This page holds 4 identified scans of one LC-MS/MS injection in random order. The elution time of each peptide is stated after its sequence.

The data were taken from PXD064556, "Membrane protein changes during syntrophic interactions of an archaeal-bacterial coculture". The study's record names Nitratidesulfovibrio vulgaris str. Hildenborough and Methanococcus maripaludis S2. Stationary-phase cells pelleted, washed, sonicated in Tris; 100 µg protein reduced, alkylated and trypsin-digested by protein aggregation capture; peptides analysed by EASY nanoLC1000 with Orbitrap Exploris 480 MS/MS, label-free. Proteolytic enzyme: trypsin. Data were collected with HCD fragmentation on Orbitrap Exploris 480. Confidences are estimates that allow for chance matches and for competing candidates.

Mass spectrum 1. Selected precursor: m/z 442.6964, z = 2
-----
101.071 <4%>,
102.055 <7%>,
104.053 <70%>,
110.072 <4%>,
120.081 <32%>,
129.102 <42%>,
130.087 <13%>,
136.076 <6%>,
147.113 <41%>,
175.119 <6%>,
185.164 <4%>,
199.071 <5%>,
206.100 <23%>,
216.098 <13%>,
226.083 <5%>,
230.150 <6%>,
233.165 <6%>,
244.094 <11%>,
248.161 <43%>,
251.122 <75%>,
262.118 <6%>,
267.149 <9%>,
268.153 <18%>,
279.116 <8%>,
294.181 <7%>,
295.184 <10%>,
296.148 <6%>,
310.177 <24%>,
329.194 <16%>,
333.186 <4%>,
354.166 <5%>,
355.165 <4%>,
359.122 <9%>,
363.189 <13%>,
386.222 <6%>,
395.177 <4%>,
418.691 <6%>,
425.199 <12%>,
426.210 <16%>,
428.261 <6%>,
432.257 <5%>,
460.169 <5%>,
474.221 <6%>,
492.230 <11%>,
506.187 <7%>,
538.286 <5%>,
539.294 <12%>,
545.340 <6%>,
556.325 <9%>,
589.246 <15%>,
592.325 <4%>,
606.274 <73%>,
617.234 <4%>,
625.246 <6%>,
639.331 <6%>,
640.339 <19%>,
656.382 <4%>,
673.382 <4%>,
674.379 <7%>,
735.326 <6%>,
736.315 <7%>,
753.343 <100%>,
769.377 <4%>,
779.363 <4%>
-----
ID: MFNEDTK
Reliability: very strong
Marked peaks:
- 753.34: y6
- 251.12: a2
- 606.27: y5
- 104.05: Imm-M
- 248.16: y2
- 129.10: y1-H2O
- 147.11: y1
- 120.08: Imm-F
- 589.25: y5-NH3
- 130.09: y1-NH3
- 216.10: internal NE-CO
- 363.19: y3
- 244.09: internal NE
- 492.23: y4
- 359.12: internal NED
- 279.12: b2
- 102.06: Imm-E
- 736.32: y6-NH3
- 506.19: internal FNED
- 735.33: y6-H2O
- 474.22: y4-H2O
- 262.12: internal FN
- 230.15: y2-H2O
- 460.17: internal NEDT
- 226.08: internal NE-H2O
Retention time: 11.9 min

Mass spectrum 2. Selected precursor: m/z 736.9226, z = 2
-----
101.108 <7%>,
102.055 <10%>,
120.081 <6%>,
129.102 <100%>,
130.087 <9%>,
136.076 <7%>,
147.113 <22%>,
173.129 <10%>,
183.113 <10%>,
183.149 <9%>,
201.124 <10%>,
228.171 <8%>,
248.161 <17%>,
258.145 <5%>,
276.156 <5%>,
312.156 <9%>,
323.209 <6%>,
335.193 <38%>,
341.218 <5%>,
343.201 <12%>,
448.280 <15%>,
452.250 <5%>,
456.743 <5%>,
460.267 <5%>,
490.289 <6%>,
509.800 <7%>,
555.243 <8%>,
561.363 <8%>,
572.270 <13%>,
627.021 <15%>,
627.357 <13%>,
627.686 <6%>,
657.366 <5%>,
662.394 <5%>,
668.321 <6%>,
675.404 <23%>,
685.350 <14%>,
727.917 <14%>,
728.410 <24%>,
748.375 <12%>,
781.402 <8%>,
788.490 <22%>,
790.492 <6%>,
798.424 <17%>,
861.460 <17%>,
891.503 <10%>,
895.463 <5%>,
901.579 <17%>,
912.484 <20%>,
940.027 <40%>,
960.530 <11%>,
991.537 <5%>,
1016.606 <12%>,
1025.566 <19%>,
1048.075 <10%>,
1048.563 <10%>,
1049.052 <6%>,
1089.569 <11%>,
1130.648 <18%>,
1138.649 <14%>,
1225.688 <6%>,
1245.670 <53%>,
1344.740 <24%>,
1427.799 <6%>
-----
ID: KVDNDIINLLSTK
Reliability: very strong
Marked peaks:
- 129.10: y1-H2O
- 1245.67: y11
- 335.19: y3
- 728.41: precursor-NH3²⁺
- 1344.74: y12
- 675.40: y6
- 788.49: y7
- 147.11: y1
- 912.48: b8
- 1025.57: b9
- 1130.65: y10
- 901.58: y8
- 248.16: y2
- 448.28: y4
- 685.35: b6
- 1138.65: b10
- 727.92: precursor-H2O²⁺
- 572.27: b5
- 343.20: b3
- 1016.61: y9
- 130.09: y1-NH3
- 561.36: y5
- 555.24: b5-NH3
- 781.40: b7-NH3
- 228.17: b2
- 101.11: a1
- 668.32: b6-NH3
- 1225.69: b11
- 895.46: b8-NH3
- 456.74: b8²⁺
- 341.22: internal IIN
Looks chimeric with: ISEPPKEPLKEVIEETLEK/3 at m/z 736.74, with b2 201.12, y2 276.16, y4 490.29, y6 748.38, y7 861.46, y8 960.53, y9 1089.57, y12 1427.80
Retention time: 32.3 min

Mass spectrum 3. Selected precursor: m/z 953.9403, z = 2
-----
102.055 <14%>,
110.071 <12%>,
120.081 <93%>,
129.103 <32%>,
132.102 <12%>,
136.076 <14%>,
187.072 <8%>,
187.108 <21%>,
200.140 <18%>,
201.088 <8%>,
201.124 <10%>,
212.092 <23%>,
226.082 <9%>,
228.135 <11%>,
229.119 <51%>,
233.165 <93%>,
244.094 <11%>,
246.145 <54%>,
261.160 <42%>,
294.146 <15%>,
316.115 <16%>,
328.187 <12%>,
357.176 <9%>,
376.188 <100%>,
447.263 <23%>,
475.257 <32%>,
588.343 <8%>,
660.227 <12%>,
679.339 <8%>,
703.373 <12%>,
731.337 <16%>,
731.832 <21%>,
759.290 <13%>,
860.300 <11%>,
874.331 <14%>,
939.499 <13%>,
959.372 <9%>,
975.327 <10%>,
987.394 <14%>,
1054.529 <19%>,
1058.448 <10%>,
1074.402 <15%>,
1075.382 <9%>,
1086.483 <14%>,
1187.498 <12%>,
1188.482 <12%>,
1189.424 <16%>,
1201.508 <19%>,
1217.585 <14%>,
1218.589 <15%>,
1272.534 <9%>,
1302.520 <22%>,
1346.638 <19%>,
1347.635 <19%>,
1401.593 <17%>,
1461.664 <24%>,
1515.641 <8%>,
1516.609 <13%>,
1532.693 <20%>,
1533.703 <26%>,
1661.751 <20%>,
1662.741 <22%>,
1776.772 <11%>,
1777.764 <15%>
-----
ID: FLDVLDVHDYEDAENI
Reliability: very strong
Marked peaks:
- 376.19: b3
- 233.17: a2
- 120.08: Imm-F
- 246.15: y2
- 229.12: y2-NH3
- 261.16: b2
- 475.26: b4
- 1533.70: b13 13C
- 1461.66: b12
- 447.26: a4
- 1302.52: y11-NH3
- 1662.74: b14 13C
- 731.83: b12²⁺ 13C
- 1532.69: b13
- 1661.75: b14
- 1347.64: b11 13C
- 1054.53: b9
- 1346.64: b11
- 316.12: internal EDA
- 731.34: b12²⁺
- 1218.59: b10 13C
- 1217.59: b10
- 136.08: Imm-Y
- 102.06: Imm-E
- 939.50: b8
- 703.37: b6
- 132.10: y1
- 1187.50: y10-NH3
- 328.19: internal LDV
- 110.07: Imm-H
- 228.14: y2-H2O
- 244.09: internal EN
- 226.08: internal EN-H2O
- 357.18: y3-H2O
- 201.09: internal AE
- 187.07: internal DA
- 588.34: b5
Retention time: 41.5 min

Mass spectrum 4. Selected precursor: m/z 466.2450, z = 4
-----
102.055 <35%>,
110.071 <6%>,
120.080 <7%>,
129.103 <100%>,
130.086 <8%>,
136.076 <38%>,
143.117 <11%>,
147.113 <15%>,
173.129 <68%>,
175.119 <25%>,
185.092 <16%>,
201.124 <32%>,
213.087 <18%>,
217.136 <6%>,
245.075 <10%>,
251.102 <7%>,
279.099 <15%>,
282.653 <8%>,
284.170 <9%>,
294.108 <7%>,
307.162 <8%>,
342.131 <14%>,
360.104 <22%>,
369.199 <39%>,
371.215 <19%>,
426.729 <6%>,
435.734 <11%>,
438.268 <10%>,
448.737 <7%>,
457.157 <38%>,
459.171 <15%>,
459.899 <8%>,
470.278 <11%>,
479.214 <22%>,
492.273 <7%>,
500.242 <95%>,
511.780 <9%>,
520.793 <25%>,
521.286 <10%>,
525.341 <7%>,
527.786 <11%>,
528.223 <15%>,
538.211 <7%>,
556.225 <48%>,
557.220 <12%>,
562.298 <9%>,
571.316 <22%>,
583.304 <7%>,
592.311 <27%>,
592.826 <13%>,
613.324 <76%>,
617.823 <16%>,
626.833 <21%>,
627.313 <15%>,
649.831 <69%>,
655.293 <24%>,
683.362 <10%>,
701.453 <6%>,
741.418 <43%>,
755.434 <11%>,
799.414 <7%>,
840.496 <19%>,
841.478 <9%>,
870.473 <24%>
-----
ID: SLYDIETGIDTEKLHK
Reliability: very strong
Marked peaks:
- 129.10: y1-H2O
- 173.13: a2
- 136.08: Imm-Y
- 102.06: Imm-E
- 201.12: b2
- 592.31: y15³⁺
- 520.79: y9²⁺
- 870.47: y7
- 571.32: y10²⁺
- 479.21: b4
- 626.83: y11-H2O²⁺
- 627.31: y11-NH3²⁺
- 147.11: y1
- 435.73: y7²⁺
- 755.43: y6
- 683.36: y12-H2O²⁺
- 562.30: y10-H2O²⁺
- 511.78: y9-H2O²⁺
- 284.17: y2
- 130.09: y1-NH3
- 525.34: y4
- 492.27: y8²⁺
- 110.07: Imm-H
- 426.73: y7-H2O²⁺
Retention time: 26.4 min